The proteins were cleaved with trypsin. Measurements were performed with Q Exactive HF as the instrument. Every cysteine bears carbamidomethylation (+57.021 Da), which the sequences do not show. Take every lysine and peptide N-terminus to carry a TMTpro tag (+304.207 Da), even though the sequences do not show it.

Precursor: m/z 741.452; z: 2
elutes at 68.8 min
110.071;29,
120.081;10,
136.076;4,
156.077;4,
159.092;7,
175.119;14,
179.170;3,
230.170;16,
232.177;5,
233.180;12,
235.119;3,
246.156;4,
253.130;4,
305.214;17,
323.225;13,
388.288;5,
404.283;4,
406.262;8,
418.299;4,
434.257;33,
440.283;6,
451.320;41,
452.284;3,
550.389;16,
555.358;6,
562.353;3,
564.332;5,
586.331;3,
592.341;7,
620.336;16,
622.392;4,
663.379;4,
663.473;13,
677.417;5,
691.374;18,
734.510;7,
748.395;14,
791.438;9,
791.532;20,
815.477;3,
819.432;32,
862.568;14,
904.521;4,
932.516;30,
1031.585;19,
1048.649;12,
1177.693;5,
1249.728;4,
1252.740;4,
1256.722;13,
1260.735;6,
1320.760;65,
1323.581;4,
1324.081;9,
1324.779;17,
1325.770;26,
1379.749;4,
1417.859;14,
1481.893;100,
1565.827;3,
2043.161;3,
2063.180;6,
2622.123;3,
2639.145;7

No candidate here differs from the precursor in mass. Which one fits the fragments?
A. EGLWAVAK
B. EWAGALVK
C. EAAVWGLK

Answer: B
The matched b and y ions number 4 for A, 14 for B and 4 for C.

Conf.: 99%
Identified fragments:
- 159.092: immonium W
- 305.214: intact tag
- 406.262: a1
- 434.257: b1
- 451.320: y1
- 550.389: y2
- 592.341: a2
- 620.336: b2
- 663.379: a3
- 663.473: y3
- 691.374: b3
- 734.510: y4
- 748.395: b4
- 791.438: a5
- 791.532: y5
- 819.432: b5
- 862.568: y6
- 904.521: a6
- 932.516: b6
- 1031.585: b7
- 1048.649: y7
- 1481.893: precursor